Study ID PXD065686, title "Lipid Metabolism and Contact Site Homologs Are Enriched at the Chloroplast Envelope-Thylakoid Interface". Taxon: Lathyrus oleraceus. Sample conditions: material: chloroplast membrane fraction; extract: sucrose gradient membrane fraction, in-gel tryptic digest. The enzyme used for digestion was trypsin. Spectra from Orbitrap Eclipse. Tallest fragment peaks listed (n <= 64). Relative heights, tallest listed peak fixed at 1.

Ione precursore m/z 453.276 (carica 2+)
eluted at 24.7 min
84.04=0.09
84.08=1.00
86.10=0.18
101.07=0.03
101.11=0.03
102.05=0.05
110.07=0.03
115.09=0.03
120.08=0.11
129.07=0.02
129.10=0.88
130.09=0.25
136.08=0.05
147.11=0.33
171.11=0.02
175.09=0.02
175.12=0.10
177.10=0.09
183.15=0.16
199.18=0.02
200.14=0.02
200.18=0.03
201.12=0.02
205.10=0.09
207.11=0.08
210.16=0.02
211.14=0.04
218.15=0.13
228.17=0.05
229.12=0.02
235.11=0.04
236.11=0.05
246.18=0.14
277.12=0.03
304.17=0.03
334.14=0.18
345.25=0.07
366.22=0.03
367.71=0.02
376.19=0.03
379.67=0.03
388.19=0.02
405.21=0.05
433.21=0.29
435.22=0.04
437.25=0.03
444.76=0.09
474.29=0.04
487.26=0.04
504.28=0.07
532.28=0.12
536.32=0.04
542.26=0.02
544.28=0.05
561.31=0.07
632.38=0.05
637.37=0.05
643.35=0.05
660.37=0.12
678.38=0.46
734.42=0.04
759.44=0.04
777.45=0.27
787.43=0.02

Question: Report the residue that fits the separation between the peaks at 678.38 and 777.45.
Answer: For a gap of 99.07, the match is valine (V), with residue mass 99.07.

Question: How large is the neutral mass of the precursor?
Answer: Computed: 904.537 Da. Method: (m/z − 1.00728) × 2.

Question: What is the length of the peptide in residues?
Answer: Length: 8 residues.

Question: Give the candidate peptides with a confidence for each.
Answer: KVGFEVVK
Confidence in the match: 99%

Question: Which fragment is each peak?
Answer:
84.04	immonium E-H2O
84.08	immonium K-NH3
101.11	a1
102.05	immonium E
120.08	immonium F
129.10	y1-H2O
130.09	y1-NH3
147.11	y1
200.18	a2
210.16	b2-H2O
211.14	b2-NH3
228.17	b2
246.18	y2
304.17	internal VGF
334.14	internal GFE
345.25	y3
376.19	internal FEV
433.21	internal VGFE
444.76	p-NH3²⁺
474.29	y4
544.28	b5-NH3
561.31	b5
632.38	a6
643.35	b6-NH3
660.37	b6
678.38	y6
759.44	b7
777.45	y7

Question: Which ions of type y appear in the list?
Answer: y1, y2, y3, y4, y6 and y7.

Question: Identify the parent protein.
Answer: Methyltransferase (KIW84_050386, A0A9D4WL31, Pisum sativum), residues 270 to 277.